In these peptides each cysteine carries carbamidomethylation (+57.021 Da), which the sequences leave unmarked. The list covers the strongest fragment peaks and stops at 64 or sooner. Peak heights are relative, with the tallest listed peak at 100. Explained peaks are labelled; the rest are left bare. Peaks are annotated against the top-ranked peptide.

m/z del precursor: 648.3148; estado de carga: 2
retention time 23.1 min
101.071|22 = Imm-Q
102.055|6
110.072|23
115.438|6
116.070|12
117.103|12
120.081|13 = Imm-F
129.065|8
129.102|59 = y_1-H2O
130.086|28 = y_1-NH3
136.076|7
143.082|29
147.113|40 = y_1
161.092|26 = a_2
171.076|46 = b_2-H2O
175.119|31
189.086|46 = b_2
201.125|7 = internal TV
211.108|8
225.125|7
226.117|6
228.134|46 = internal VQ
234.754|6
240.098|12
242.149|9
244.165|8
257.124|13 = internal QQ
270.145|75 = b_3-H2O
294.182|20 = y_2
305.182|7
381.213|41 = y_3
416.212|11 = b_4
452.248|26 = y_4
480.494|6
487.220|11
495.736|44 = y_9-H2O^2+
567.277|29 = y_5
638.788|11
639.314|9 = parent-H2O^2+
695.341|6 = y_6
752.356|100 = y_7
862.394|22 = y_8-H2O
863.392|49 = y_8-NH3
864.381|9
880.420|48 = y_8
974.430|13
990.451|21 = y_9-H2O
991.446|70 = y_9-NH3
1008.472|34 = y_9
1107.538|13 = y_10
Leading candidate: STVQQGQDASFK - very high, 99%
Molecular formula: C54H86N16O21; Monoisotopic mass: 1294.6153 Da; Bonds covered: 10 of 11; Specificity: one end was not made by the enzyme; Stretches of unproven order: S1-T2

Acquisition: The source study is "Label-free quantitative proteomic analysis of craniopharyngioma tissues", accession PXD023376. Sample origin: Homo sapiens. Recorded for this sample: material: tumor tissue; clinical group: adamantinomatous craniopharyngioma. Enzymatic digestion was performed using trypsin. The fragmentation method was HCD, and the measurements were made on Q Exactive Plus.